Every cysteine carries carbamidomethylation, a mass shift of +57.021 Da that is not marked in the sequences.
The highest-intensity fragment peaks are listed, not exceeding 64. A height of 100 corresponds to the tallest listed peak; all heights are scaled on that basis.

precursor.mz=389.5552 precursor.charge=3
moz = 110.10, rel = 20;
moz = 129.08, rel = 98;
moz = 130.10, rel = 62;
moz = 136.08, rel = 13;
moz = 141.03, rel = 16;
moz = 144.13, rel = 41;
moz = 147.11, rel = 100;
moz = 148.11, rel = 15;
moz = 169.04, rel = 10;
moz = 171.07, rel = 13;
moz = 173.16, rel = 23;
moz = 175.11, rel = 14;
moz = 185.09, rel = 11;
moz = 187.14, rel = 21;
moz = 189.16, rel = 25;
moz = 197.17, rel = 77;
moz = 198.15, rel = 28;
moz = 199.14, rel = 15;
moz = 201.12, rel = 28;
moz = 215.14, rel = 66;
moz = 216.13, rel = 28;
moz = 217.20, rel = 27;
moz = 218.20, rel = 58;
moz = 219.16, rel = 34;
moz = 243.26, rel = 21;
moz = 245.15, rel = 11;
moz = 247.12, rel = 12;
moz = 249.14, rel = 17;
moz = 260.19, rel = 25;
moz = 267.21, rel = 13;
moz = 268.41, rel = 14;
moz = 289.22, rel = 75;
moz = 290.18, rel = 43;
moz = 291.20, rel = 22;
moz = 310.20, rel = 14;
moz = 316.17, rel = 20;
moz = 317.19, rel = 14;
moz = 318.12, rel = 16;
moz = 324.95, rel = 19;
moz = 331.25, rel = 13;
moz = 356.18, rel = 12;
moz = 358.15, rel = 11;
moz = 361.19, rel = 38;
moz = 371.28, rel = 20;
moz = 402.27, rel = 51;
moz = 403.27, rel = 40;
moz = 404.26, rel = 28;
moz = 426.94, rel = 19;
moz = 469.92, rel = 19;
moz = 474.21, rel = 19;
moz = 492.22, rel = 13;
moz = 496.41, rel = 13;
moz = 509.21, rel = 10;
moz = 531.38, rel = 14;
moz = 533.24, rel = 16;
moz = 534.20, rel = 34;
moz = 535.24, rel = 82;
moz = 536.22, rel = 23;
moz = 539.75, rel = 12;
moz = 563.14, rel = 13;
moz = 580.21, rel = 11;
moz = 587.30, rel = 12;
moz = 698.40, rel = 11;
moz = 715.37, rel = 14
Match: ANEHQLITLK
How sure: confident, 99%
Monoisotopic mass: 1165.6455 Da
Precursor error: -1.5 ppm
Matched intensity: 22%
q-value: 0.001
Protein: Centromere-associated protein E (CENPE, Q02224)
Neutral mass: 1165.644 Da
What each peak is:
  147.11 y1
  129.08 y1-H2O
  361.19 y3
  260.19 y2
  110.10 immonium H
  474.21 y4
  426.94 y7 2+
  715.37 y6
  587.30 y5
  358.15 y6 2+
  580.21 b5
  169.04 b2-NH3

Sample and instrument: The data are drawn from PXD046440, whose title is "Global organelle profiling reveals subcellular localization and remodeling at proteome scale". Species in the dataset: Homo sapiens and Human coronavirus OC43. Recorded for this sample: strain: HEK293; material: cells. The digest was prepared with trypsin. Acquired on Orbitrap Fusion Lumos with HCD. Fragment masses are of low resolution, good to about 0.5 m/z.